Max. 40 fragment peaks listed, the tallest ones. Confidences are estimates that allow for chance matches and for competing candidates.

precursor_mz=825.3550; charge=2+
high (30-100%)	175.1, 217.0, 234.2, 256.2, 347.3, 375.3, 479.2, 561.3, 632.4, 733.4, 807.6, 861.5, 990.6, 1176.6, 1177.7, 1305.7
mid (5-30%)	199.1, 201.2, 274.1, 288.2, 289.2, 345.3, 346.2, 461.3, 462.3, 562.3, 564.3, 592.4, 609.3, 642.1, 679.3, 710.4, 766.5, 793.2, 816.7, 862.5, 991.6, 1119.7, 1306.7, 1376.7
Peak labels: 175.1 [y1], 256.2 [b3-H2O], 274.1 [b3], 345.3 [b4], 375.3 [y3], 561.3 [y4], 632.4 [y5], 733.4 [y6], 816.7 [p-H2O++], 861.5 [y7], 862.5 [y7 isotope], 990.6 [y8], 991.6 [y8 isotope], 1119.7 [y9], 1176.6 [y10], 1177.7 [y10 isotope], 1305.7 [y11], 1306.7 [y11 isotope], 1376.7 [y12]
Ranked matches:
  GSEAEGEEQTAWAER (99%)
Chemical formula: C67H100N20O29
Monoisotopic mass: 1648.6965 Da
Intensity explained: 56%
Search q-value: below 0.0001
Source protein: Uncharacterized protein (TGME49_272155, S8GJ81)
Neutral mass: 1648.695 Da

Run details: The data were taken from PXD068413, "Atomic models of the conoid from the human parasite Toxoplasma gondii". Species of origin: Toxoplasma gondii. Isolated conoid preparation run on 12% Bis-Tris SDS-PAGE, lanes cut into three sections and pooled, in-gel trypsin digestion; 2 h gradient on C18 CSH nanocolumn, Orbitrap Eclipse OT-IT-HCD. The protease here was trypsin. Acquisition was done on Orbitrap Eclipse. Expect fragment mass errors of up to 0.5 m/z.